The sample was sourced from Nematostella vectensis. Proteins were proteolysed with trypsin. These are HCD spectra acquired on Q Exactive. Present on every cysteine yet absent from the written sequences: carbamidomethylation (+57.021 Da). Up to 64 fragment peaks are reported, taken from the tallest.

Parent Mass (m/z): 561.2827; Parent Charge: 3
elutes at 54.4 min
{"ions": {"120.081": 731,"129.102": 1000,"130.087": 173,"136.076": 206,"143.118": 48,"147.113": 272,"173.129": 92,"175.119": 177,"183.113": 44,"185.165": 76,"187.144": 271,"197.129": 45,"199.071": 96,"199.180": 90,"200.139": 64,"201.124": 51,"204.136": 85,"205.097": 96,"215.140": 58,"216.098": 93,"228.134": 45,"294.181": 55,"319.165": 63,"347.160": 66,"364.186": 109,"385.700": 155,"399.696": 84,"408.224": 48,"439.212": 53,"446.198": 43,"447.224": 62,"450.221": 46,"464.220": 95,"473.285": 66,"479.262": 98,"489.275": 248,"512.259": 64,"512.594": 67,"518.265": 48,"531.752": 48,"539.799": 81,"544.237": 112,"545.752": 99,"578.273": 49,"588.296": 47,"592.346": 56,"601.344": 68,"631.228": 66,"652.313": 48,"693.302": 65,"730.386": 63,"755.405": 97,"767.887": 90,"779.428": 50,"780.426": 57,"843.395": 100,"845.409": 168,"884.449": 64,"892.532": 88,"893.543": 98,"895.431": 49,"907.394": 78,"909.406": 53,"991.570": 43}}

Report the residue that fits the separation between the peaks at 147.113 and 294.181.
The interval measures 147.068 and matches phenylalanine (F), residue mass 147.068.

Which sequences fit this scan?
FGAKQEHEYIANFK
Assignment confidence: 99%
Also possible: none in contention

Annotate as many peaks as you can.
- 120.081: immonium F
- 129.102: y_1-H2O
- 130.087: y_1-NH3
- 136.076: immonium Y
- 147.113: y_1
- 205.097: b_2
- 294.181: y_2
- 399.696: b_7^2
- 408.224: y_3
- 464.220: b_8^2
- 479.262: y_4
- 512.259: y_13^3
- 512.594: y_13^3 isotope
- 545.752: b_9^2
- 592.346: y_5
- 755.405: y_6
- 767.887: y_13^2
- 884.449: y_7